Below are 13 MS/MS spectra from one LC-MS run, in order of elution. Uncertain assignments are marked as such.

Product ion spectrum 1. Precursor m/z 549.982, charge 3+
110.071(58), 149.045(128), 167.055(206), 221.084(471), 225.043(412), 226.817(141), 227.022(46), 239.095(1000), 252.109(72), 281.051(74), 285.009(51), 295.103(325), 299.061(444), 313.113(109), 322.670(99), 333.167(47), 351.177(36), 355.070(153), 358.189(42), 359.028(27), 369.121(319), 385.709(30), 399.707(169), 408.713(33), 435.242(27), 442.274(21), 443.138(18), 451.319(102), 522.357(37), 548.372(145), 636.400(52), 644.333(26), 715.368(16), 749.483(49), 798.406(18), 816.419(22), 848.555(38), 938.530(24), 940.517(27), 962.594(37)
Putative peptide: [+304.2071]-HSDATVGQPK[+304.2071]
Confidence in the match: 85%
Alternative assignments: -
Modifications: a TMTpro tag on the N-terminus and a TMTpro tag on K10
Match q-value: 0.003
Order taken from the database: S2-D3, V6-Q8
Fragment annotation:
110.071: H immonium
322.670: b3++
358.189: b4++
399.707: b5-H2O++
408.713: b5++
442.274: b1+
451.319: y1+
548.372: y2+
644.333: b3+
715.368: b4+
798.406: b5-H2O+
816.419: b5+

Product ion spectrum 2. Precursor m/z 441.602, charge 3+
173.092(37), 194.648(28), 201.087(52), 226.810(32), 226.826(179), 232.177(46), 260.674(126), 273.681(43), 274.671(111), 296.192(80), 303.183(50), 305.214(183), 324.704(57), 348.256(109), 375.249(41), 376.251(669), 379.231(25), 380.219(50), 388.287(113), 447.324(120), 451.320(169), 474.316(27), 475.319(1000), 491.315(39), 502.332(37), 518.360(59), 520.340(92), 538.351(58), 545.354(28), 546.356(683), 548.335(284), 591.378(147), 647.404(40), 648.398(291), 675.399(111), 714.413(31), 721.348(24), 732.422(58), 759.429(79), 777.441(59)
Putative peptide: [+304.2071]-AVAEGAS[-18.0106]K[+304.2071]
Confidence in the match: 90%
Alternative assignments: -
Modifications: a TMTpro tag on the N-terminus, dehydration on S7 and a TMTpro tag on K8
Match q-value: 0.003
Order taken from the database: none
Fragment annotation:
173.092: internal AE-CO
201.087: internal AE
260.674: y2++
296.192: y3++
305.214: whole tag
324.704: y4++
348.256: a1+
376.251: b1+
380.219: y5-H2O++
447.324: a2+
451.320: y1+
475.319: b2+
502.332: y2-H2O+
518.360: a3+
520.340: y2+
546.356: b3+
591.378: y3+
647.404: a4+
648.398: y4+
675.399: b4+
714.413: b5-H2O+
732.422: b5+
759.429: y5-H2O+
777.441: y5+

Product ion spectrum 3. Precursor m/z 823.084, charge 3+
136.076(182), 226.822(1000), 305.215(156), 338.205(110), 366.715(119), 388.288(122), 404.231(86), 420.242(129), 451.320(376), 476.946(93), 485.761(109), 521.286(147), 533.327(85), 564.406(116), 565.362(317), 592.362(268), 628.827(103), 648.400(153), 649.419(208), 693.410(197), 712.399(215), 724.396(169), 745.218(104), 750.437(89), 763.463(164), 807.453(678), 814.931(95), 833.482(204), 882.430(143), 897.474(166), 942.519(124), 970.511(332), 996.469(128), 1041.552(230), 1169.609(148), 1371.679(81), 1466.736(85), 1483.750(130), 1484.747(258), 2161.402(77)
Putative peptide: [+304.2071]-STVTGGYAQSDAQGQM[+15.9949]NK[+304.2071]
Confidence in the match: 99%
Alternative assignments: -
Modifications: a TMTpro tag on the N-terminus, oxidation on M16 and a TMTpro tag on K18
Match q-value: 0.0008
Order taken from the database: S1-V3, S10-D11, A12-Q13, G14-Q15
Fragment annotation:
136.076: Y immonium
305.215: whole tag
451.320: y1+
565.362: y2+
592.362: b3+
648.400: y3-CH4SO+
693.410: b4+
712.399: y3+
750.437: b5+
807.453: b6+
833.482: y5-CH4SO+
897.474: y5+
942.519: a7+
970.511: b7+
1041.552: b8+
1169.609: b9+
1371.679: b11+

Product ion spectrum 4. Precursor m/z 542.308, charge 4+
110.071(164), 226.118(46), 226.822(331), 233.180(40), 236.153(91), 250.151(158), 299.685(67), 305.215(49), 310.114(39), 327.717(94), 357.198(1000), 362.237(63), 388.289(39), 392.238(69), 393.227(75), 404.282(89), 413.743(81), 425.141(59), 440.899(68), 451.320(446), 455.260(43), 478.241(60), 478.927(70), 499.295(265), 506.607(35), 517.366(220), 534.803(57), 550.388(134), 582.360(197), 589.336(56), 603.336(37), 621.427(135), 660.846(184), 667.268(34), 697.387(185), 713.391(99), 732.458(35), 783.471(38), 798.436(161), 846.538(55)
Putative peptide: [+304.2071]-VIHEIDGHDPQAVK[+304.2071]
Confidence in the match: 99%
Alternative assignments: -
Modifications: a TMTpro tag on the N-terminus and a TMTpro tag on K14
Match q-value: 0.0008
Order taken from the database: I5-G7, P10-Q11
Fragment annotation:
110.071: H immonium
305.215: whole tag
310.114: internal DGH
327.717: b3++
392.238: b4++
404.282: b1+
425.141: internal DGHD
440.899: b9+++
451.320: y1+
517.366: b2+
534.803: b7++
550.388: y2+
603.336: b8++
621.427: y3+
660.846: b9++
732.458: y4-NH3+
783.471: b4+
846.538: y5+

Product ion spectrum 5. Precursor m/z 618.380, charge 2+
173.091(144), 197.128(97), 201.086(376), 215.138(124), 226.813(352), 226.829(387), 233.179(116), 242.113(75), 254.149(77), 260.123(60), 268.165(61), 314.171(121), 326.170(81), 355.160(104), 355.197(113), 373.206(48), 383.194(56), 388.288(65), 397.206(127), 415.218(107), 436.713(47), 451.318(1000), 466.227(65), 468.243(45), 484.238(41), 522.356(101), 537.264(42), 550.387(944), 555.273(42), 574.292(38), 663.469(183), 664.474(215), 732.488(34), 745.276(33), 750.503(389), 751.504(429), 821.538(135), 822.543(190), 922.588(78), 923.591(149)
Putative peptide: AEITASLVK[+304.2071]
Confidence in the match: 99%
Alternative assignments: -
Modifications: a TMTpro tag on K9
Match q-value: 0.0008
Order taken from the database: A1-E2
Fragment annotation:
173.091: a2+
197.128: internal IT-H2O
201.086: b2+
215.138: internal IT
242.113: internal TAS-H2O
260.123: internal TAS
314.171: b3+
373.206: internal ITAS
397.206: b4-H2O+
415.218: b4+
451.318: y1+
468.243: b5-H2O+
550.387: y2+
555.273: b6-H2O+
663.469: y3+
732.488: y4-H2O+
750.503: y4+
821.538: y5+
922.588: y6+

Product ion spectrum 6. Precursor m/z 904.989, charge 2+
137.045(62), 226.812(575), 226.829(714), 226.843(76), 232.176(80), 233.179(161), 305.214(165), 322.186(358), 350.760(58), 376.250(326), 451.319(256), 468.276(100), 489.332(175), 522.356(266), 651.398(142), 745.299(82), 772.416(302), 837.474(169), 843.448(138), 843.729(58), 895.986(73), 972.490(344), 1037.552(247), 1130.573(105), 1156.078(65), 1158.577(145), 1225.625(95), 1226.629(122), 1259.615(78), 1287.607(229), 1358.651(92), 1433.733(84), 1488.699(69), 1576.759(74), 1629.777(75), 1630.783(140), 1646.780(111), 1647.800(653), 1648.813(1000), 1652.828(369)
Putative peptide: [+304.2071]-ALEGD[-18.0106]AEWEAK[+304.2071]
Confidence in the match: 60%
Alternative assignments: [+304.2071]-ALE[-18.0106]GDAEWEAK[+304.2071] (prob. 30%)
The peaks do not settle the modification site.
Fragment annotation for the first candidate:
305.214: whole tag
376.250: b1+
451.319: y1+
489.332: b2+
522.356: y2+
651.398: y3+
772.416: b5+
837.474: y4+
843.448: b6+
895.986: precursor-H2O++
972.490: b7+
1037.552: y6+
1130.573: a8+
1158.577: b8+
1259.615: a9+
1287.607: b9+
1358.651: b10+
1433.733: y10+

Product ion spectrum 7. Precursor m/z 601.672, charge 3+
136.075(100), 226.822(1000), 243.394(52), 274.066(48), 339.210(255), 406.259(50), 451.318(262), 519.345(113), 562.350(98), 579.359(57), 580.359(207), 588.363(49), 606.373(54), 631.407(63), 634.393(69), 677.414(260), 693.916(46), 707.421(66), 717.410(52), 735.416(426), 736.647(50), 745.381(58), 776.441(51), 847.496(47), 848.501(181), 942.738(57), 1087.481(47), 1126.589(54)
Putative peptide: [+304.2071]-TISQ[+0.9840]LYDPEK[+304.2071]
Confidence in the match: 99%
Alternative assignments: -
Modifications: a TMTpro tag on the N-terminus, deamidation on Q4 and a TMTpro tag on K10
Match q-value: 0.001
Order taken from the database: Y6-D7
Fragment annotation:
136.075: Y immonium
339.210: y3++
406.259: b1+
451.318: y1+
519.345: b2+
562.350: y2-H2O+
580.359: y2+
588.363: b3-H2O+
606.373: b3+
677.414: y3+
707.421: a4+
717.410: b4-H2O+
735.416: b4+
848.501: b5+
1126.589: b7+

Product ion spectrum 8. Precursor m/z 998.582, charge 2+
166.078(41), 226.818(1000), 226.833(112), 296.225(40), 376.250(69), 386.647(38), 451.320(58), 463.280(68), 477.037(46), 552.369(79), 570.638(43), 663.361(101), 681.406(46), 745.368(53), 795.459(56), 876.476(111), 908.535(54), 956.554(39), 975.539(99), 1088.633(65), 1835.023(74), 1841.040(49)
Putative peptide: [+304.2071]-ASVAQN[+0.9840]VILNETK[+304.2071]
Confidence in the match: 60%
Alternative assignments: [+304.2071]-ASVAQ[+0.9840]NVILNETK[+304.2071] (prob. 35%)
The peaks do not settle the modification site.
Protein: Major outer membrane protein (Bd0427, Q6MQN4)
Fragment annotation for the first candidate:
376.250: b1+
451.320: y1+
463.280: b2+
552.369: y2+
681.406: y3+
795.459: y4+
876.476: b6+
908.535: y5+
975.539: b7+
1088.633: b8+

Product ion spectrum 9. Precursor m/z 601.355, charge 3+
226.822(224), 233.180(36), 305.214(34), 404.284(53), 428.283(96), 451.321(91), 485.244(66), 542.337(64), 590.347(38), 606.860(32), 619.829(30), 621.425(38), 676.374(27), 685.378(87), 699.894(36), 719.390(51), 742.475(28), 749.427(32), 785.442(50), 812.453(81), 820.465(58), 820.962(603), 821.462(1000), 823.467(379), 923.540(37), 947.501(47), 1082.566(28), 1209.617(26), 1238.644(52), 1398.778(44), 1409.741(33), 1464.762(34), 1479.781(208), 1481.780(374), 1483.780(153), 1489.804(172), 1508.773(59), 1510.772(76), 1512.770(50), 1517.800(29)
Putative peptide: unassigned

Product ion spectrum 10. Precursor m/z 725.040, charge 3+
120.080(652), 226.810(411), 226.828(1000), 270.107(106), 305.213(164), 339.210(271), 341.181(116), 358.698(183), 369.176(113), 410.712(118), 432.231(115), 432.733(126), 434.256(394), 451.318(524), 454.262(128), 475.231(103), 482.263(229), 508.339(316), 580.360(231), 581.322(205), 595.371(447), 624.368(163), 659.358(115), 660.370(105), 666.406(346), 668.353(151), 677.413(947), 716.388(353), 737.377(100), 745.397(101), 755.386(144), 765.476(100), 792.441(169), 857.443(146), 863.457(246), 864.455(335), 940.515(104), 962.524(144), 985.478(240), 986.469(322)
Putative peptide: [+304.2071]-FESSTEFTFDPEK[+304.2071] selected as M+1
Confidence in the match: 98%
Alternative assignments: -
Modifications: a TMTpro tag on the N-terminus and a TMTpro tag on K13
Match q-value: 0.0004
Protein: Tail-specific protease (prc, Q6MP94)
Order taken from the database: F1-E2, T5-E6, F7-F9
Fragment annotation:
120.080: F immonium
305.213: whole tag
339.210: y3++
451.318: y1+
580.360: y2+
581.322: b2+
668.353: b3+
677.413: y3+
737.377: b4-H2O+
755.386: b4+
792.441: y4+
985.478: b6+

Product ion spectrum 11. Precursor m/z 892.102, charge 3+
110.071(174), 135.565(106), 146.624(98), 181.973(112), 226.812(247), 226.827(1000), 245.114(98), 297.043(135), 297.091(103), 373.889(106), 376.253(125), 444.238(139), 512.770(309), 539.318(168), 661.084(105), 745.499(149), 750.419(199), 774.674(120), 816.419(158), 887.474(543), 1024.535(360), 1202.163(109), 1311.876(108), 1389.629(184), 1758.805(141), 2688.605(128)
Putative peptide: [+304.2071]-AYYNVDDEDFIHHEVSLFR selected as M+1
Confidence in the match: 90%
Alternative assignments: -
Modifications: a TMTpro tag on the N-terminus
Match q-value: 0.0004
Protein: YchJ-like middle NTF2-like domain-containing protein (Bd1316, Q6MNE2)
Order taken from the database: Y3-N4, D6-D9, F10-I11, E14-R19
Fragment annotation:
110.071: H immonium
376.253: b1+
444.238: y7++
512.770: y8++
539.318: b2+
750.419: y6+
816.419: b4+
887.474: y7+
1024.535: y8+
1389.629: b9+
1758.805: y14+

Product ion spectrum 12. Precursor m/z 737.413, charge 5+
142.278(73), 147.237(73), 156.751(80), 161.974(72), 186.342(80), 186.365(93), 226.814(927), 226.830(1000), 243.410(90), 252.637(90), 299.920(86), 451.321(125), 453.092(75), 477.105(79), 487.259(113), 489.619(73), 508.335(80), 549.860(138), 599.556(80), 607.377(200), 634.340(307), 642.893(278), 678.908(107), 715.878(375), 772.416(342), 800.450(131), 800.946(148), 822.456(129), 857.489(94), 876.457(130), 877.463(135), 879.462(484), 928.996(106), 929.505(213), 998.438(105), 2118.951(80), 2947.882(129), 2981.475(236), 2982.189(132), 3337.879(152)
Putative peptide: [+304.2071]-K[+304.2071]DEDGNYLVDVILDEAAN[+0.9840]K[+304.2071]GTGK[+304.2071] selected as M+1
Confidence in the match: 90%
Alternative assignments: -
Modifications: a TMTpro tag on the N-terminus, a TMTpro tag on K1, deamidation on N18, a TMTpro tag on K19 and a TMTpro tag on K23
Order taken from the database: K1-N6, V9-D10, D14-A16, K19-T21
Fragment annotation:
451.321: y1+
508.335: y2+
549.860: y5++
607.377: y6++
634.340: b6++
642.893: y7++
715.878: b7++
772.416: b8++
800.450: y10++
800.946: y10++ 13C
879.462: b10++
928.996: b11++
929.505: b11++ 13C

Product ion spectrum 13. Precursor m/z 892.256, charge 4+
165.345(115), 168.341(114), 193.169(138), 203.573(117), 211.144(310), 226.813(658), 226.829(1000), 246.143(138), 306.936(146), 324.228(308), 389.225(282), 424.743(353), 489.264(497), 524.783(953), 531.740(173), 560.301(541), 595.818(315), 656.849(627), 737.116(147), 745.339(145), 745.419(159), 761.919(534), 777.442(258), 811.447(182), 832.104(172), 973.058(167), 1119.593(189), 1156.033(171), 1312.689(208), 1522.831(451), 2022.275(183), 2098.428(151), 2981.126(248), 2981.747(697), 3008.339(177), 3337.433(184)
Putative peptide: [+304.2071]-GGASSIAEAAAFGIIPIIVPLPAADNHQQK[+304.2071] selected as M+1
Confidence in the match: 60%
Alternative assignments: -
Fragment annotation:
324.228: internal IIP
656.849: y9++
761.919: y11++
777.442: b6+
811.447: y12++
973.058: y15++
1119.593: b10+
1312.689: y9+
1522.831: y11+

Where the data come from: Protease used: trypsin. Instrument | Orbitrap Fusion Lumos.